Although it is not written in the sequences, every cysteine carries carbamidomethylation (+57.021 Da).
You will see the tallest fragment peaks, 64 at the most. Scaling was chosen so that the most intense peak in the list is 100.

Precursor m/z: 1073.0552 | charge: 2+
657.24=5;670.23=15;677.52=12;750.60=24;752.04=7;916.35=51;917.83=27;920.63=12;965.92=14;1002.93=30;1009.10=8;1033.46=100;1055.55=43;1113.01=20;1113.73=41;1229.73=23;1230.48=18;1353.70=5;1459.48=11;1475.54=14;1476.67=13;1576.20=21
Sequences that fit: unidentified

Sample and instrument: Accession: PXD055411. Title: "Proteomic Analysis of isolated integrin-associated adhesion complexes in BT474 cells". Sample source (organism): Homo sapiens. The sample: strain: BT474; material: isolated integrin-associated adhesion complexes. The measurements were made on LTQ FT. Fragments were measured at unit resolution, so match them within 0.5 m/z.